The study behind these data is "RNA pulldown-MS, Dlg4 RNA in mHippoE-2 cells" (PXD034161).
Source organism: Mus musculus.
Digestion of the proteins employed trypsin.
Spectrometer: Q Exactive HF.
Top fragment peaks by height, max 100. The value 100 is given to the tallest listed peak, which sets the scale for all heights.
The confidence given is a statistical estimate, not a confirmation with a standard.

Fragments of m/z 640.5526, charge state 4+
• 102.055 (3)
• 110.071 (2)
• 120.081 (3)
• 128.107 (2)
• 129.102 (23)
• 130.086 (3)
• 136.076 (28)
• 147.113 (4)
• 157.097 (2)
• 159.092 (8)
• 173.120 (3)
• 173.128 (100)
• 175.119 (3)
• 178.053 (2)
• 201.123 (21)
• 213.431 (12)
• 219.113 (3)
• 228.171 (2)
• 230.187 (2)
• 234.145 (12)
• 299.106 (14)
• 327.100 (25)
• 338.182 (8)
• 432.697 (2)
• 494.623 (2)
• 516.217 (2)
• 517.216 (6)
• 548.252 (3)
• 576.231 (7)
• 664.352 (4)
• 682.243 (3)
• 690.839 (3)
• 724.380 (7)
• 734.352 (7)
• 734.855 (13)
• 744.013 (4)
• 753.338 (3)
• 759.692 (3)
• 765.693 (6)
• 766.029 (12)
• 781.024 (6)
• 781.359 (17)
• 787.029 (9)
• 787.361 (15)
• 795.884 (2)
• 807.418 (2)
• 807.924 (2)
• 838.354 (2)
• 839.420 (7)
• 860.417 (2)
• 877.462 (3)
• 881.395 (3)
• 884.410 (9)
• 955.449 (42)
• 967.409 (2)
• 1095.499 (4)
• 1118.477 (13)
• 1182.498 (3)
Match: SLEGENHDPLSSVVKEEQM(+15.99)AESK (highly likely, 90%)
Mods: oxidation on M19 | Intensity explained: 46% | Bonds covered: 10 of 22 | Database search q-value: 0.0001 | From protein: Nestin (Nes, Q6P5H2) | Residues: 977-999 | Protein's organism: Mus musculus | Precursor neutral mass: 2558.181 Da | Residues the ladder does not order: S1-L2, G4-D8, P9-L10, S12-V14, E17-E21
Peak assignments: {"102.055": "imm. E", "110.071": "imm. H", "129.102": "y1-H2O", "130.086": "y1-NH3", "147.113": "y1", "173.128": "a2", "201.123": "b2", "234.145": "y2", "548.252": "y9++", "690.839": "y12++", "734.352": "y13++", "734.855": "y13++ 13C", "744.013": "y20+++", "787.029": "y21+++", "787.361": "y21+++ 13C", "807.418": "y15-CH4SO++", "807.924": "y15-CH4SO++ 13C", "838.354": "y7", "839.420": "y15++", "967.409": "y8", "1095.499": "y9"}